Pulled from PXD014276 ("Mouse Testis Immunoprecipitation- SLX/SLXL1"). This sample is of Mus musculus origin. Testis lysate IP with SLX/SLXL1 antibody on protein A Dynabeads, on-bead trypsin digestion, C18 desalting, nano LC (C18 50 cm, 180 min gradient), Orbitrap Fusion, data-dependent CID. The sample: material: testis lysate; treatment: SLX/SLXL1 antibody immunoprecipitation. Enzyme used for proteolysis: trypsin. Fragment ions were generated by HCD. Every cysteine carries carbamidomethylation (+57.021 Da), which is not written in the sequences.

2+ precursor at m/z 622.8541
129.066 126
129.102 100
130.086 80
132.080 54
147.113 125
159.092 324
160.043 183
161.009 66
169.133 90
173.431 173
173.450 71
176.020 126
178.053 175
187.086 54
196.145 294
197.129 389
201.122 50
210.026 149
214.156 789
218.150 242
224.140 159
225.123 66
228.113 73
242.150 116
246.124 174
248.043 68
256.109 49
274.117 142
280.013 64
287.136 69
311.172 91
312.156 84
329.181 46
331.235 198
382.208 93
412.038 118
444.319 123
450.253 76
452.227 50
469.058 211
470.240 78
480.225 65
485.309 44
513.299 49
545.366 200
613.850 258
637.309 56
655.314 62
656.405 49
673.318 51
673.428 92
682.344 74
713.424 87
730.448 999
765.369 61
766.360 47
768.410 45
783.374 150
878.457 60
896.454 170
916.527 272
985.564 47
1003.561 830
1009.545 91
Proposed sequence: QISWGQTLLAK
Conf.: secure, 99%
Mods: none
Chemical formula: C57H93N15O16
Calculated monoisotopic mass: 1243.6925 Da
Share of listed intensity explained: 63%
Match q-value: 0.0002
Precursor neutral mass: 1243.694 Da
Labelled peaks: 129.102 y1-H2O | 130.086 y1-NH3 | 147.113 y1 | 159.092 imm. W | 201.122 y2-NH3 | 214.156 a2 | 218.150 y2 | 224.140 b2-H2O | 225.123 b2-NH3 | 242.150 b2 | 246.124 int(SW-CO) | 256.109 int(SW-H2O) | 274.117 int(SW) | 287.136 int(GQT) | 311.172 b3-H2O | 312.156 b3-NH3 | 329.181 b3 | 331.235 y3 | 444.319 y4 | 450.253 y8-NH3++ | 545.366 y5 | 613.850 prec-H2O++ | 656.405 y6-NH3 | 673.428 y6 | 713.424 y7-NH3 | 730.448 y7 | 783.374 b7-H2O | 916.527 y8 | 1003.561 y9 | 1009.545 b9-H2O